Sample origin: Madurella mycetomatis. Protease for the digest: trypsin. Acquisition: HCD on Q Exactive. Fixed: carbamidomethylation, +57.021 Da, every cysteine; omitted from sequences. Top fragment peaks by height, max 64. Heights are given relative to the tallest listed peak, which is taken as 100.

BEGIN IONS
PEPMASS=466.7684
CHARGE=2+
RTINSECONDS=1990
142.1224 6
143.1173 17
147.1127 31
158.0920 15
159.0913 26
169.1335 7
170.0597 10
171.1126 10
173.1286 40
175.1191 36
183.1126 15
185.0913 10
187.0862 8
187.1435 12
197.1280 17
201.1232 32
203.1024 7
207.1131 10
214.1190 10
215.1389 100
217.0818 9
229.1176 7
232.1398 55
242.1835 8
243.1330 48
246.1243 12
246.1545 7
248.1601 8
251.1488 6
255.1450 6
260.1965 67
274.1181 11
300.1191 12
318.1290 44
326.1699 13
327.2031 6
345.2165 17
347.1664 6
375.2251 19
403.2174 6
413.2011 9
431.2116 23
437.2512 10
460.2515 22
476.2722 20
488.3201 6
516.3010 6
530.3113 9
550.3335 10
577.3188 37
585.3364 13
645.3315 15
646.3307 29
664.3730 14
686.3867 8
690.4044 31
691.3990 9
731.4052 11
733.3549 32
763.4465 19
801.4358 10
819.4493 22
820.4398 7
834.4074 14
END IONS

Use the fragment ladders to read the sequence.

Precursor record: m/z 466.7684 | charge 2+ | neutral mass 931.522 Da.

y-ion series, C-terminus onward, starting at 19.018 (water plus a proton):
y1 147.1127: +128.0949 = K
y2 260.1965: +113.0838 = L/I
y3 375.2251: +115.0286 = D
y4 476.2722: +101.0471 = T
y5 577.3188: +101.0466 = T
y6 690.4044: +113.0856 = L/I
y7 819.4493: +129.0449 = E
Going from the last y ion to the whole peptide (MH+): 113.08 = L/I

For the matched peptide, IEITTDLK, the calculated mass is 931.523 Da. The ladders do not distinguish L from I.

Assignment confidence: confident, 99%
Ion assignments:
147.1127 → y1
215.1389 → a2
243.1330 → b2
260.1965 → y2
300.1191 → int. TTD-H2O
318.1290 → int. TTD
375.2251 → y3
431.2116 → int. ITTD
476.2722 → y4
577.3188 → y5
690.4044 → y6
801.4358 → y7-H2O
819.4493 → y7